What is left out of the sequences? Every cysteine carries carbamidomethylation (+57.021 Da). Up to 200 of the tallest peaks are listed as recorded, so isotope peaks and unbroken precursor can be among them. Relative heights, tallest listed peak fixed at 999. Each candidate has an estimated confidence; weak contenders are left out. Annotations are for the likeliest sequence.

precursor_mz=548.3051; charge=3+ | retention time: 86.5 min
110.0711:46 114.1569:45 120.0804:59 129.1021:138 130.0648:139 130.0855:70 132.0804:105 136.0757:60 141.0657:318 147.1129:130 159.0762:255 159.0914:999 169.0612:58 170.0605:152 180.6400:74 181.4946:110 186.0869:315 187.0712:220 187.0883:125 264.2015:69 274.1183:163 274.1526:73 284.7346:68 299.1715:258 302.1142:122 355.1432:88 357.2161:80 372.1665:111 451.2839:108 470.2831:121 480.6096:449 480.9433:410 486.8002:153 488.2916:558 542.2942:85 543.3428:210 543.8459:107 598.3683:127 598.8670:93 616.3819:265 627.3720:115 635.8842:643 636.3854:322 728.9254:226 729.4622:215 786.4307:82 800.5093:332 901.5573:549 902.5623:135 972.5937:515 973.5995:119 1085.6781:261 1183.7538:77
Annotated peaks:
ion	m/z
y1	147.1129
y4	488.2916
y5	616.3819
y6	729.4622
y7	800.5093
y8	901.5573
y8^2	451.2839
y9	972.5937
y9^2	486.8002
y10	1085.6781
y10^2	543.3428
y12^2	635.8842
y13^2	728.9254
y14^2	786.4307
b2	187.0712
y1-H2O	129.1021
y1-NH3	130.0855
y4-H2O	470.2831
y11-H2O^2	598.3683
y12-NH3^2	627.3720
b2-H2O	169.0612
b3-H2O	355.1432
a2	159.0762
internal GQ	186.0869
internal DW-CO	274.1183
internal GQL	299.1715
internal DW	302.1142
internal LATA	357.2161
internal WGQ	372.1665
imm(W)	159.0914
y10^2 iso1	543.8459
y11-H2O^2 iso1	598.8670
y12^2 iso1	636.3854
y8 iso1	902.5623
y9 iso1	973.5995
Interpretation: ADWGQLATAIKPMLK (very strong, 99%)
Modifications: none
Calculated monoisotopic mass: 1641.8912 Da
Cleavages seen: 11 of 14
From protein: Microneme protein MIC2 (MIC2, S8F9G8)
Location: 247-261
Species: Toxoplasma gondii
Measured neutral mass: 1641.893 Da
Order not fixed by the main ion series: G4-Q5, P12-L14

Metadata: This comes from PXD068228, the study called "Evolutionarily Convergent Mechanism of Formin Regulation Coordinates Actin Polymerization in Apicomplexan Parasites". Sample species: Toxoplasma gondii ME49. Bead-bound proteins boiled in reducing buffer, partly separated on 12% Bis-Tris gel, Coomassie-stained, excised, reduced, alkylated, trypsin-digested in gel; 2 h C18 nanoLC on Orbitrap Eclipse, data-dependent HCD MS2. Sample conditions: strain: ME49; extract: in-gel tryptic digest. The peptides result from digestion with trypsin. These spectra were measured on Orbitrap Eclipse.